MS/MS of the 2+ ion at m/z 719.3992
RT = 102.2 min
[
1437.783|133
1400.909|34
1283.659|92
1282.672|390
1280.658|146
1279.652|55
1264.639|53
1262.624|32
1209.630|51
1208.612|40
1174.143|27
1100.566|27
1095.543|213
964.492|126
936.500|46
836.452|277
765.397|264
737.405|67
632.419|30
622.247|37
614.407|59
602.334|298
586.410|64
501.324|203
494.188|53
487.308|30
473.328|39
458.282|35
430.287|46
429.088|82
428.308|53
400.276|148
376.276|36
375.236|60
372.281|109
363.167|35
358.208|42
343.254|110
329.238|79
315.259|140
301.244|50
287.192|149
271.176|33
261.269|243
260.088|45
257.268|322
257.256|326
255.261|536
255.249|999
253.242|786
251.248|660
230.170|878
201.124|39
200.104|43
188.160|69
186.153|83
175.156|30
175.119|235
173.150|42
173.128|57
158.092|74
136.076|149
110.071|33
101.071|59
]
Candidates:
  [+229.1629]-ISGDYAQVSLR, probability 99%
Modified residues: a TMT 6/10/11-plex tag on the N-terminus; Elemental formula: C60[13C]4H105N16[15N]O20; Theoretical neutral mass: 1436.7826 Da; Precursor error: +0.8 ppm
Fragment assignments:
101.071,Imm-Q
136.076,Imm-Y
158.092,y1-NH3
175.119,y1
230.170,intact tag
260.088,int(SGD)
271.176,y2-NH3
315.259,a1
343.254,b1
358.208,y3-NH3
363.167,int(YAQ)
375.236,y3
430.287,b2
487.308,b3
602.334,b4
737.405,a5
765.397,b5
936.500,a7
964.492,b7
1095.543,y10
1437.783,p

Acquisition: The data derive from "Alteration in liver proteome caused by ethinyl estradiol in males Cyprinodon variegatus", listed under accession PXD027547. Species of origin: Cyprinodon variegatus. The sample: run type: fraction series; material: liver; sex: male; TMT mix: 5 ethinyl estradiol 100 ng/L pools and 5 solvent control (DMSO) pools; time: 7 days exposure. Peptides were generated by digestion with trypsin. Instrument for these spectra: LTQ Orbitrap Elite.